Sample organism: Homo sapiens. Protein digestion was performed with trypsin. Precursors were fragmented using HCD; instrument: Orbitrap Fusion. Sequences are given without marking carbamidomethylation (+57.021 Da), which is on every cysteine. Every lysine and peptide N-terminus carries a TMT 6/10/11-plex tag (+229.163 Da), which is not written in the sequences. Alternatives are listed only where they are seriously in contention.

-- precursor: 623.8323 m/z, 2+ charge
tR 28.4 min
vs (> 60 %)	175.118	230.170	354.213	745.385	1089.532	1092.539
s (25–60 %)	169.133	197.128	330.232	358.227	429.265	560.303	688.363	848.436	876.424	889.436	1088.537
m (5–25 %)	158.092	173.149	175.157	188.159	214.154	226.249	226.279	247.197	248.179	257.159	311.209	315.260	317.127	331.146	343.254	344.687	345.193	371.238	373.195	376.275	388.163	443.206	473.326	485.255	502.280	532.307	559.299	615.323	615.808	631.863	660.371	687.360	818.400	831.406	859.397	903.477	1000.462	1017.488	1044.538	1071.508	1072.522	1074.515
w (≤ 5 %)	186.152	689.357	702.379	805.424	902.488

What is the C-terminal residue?
Arginine, written R.

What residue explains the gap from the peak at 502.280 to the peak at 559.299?
Delta = 57.019; match: glycine (G) (residue mass 57.021).

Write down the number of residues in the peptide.
Length: 9 residues.

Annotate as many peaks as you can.
175.118 = y1; 371.238 = y3; 502.280 = y4; 559.299 = y5; 687.360 = y6; 818.400 = y7; 889.436 = y8; 358.227 = b1; 429.265 = b2; 560.303 = b3; 688.363 = b4; 745.385 = b5; 876.424 = b6; 158.092 = y1-NH3; 257.159 = y2-NH3; 354.213 = y3-NH3; 485.255 = y4-NH3; 859.397 = b6-NH3; 330.232 = a1; 532.307 = a3; 660.371 = a4; 615.323 = precursor-NH3++; 169.133 = int(PV-CO); 197.128 = int(PV); 317.127 = int(MQG); 388.163 = int(AMQG); 230.170 = whole tag

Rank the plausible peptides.
QAMQGMPVR
Estimated confidence: 99%